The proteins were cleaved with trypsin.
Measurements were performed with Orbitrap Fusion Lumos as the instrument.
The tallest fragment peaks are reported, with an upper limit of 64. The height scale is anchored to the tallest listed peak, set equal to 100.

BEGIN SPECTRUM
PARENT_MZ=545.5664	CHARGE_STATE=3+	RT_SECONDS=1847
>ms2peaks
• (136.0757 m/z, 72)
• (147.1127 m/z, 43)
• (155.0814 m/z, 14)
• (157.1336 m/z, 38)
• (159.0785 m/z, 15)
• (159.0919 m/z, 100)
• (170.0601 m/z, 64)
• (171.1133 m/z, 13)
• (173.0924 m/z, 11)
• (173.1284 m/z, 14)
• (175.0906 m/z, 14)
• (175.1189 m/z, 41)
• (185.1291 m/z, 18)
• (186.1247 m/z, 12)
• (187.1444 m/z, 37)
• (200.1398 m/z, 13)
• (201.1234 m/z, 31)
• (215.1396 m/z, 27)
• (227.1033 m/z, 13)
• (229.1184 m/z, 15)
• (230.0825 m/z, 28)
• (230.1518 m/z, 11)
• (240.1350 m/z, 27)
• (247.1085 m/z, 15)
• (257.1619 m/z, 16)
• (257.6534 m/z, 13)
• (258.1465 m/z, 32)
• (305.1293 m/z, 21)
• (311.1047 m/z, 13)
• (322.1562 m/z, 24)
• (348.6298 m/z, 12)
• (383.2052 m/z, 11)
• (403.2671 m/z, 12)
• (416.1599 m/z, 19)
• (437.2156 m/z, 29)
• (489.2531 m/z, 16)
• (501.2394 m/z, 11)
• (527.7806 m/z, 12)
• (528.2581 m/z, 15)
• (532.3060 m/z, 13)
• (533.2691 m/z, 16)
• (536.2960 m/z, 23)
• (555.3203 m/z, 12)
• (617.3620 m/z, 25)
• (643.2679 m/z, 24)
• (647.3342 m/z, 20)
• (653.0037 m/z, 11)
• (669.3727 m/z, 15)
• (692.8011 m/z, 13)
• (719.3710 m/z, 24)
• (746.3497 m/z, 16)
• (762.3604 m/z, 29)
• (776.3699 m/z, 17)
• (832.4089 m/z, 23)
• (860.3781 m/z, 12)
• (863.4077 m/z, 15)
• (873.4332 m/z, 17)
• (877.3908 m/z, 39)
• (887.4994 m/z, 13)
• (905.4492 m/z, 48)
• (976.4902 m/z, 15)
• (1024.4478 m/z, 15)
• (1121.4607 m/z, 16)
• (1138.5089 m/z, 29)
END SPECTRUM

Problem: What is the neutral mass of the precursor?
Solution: Evaluating 3 × (m/z − 1.00728) gives 1633.677 Da.

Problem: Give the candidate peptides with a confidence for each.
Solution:
- WYM(+15.99)NFDDDEKQK | 99%

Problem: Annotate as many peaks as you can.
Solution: 136.0757 -> immonium Y, 147.1127 -> y1, 159.0919 -> immonium W, 257.1619 -> y2-H2O, 257.6534 -> y4-H2O++, 258.1465 -> y2-NH3, 322.1562 -> a2, 403.2671 -> y3, 532.3060 -> y4, 643.2679 -> y10++, 647.3342 -> y5, 762.3604 -> y6, 860.3781 -> y7-NH3, 877.3908 -> y7, 1024.4478 -> y8, 1121.4607 -> y9-NH3, 1138.5089 -> y9

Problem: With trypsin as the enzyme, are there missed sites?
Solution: Yes, 1: after K10.

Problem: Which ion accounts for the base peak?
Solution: At m/z 159.0919: immonium W, corresponding to the immonium ion of tryptophan.

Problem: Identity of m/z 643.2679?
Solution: The identity of the m/z 643.2679 peak is y10++: the last 10 residues (MNFDDDEKQK), charge 2+.